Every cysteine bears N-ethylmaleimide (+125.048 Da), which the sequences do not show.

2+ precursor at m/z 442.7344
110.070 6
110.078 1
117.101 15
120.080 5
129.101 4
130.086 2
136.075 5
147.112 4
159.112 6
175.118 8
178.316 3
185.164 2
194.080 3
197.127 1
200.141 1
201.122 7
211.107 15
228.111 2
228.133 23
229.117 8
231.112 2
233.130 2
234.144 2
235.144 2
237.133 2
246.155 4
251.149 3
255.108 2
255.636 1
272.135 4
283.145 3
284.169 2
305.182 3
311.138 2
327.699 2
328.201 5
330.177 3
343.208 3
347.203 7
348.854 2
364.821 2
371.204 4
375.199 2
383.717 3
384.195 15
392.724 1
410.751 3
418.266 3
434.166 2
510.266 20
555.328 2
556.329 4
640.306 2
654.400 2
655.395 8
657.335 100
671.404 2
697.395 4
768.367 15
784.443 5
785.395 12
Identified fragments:
175.118 y1
246.155 y2
347.203 y3
510.266 y4
255.636 y4²⁺
657.335 y5
785.395 y6
228.133 b2
375.199 b3
330.177 y3-NH3
640.306 y5-NH3
768.367 y6-NH3
384.195 y6-H2O²⁺
211.107 b2-NH3
200.141 a2
283.145 FY-CO internal
311.138 FY internal
120.080 imm F
136.075 imm Y
Best candidate: VQFYTAR [confident]
Precursor mass error: -1.1 ppm | Backbone bonds with an ion: 6 of 6 | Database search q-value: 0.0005 | Species: Rhodotorula toruloides | Neutral mass: 883.454 Da | Stretches of unproven order: none

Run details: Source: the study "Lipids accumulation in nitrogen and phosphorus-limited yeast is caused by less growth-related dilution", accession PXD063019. The study's record names Yarrowia lipolytica and Rhodotorula toruloides. Conditions of this sample: strain: IFO0880; material: cells; method: label-free data-dependent acquisition, Orbitrap Fusion Lumos. The proteins were cleaved with trypsin. Fragmentation type: HCD.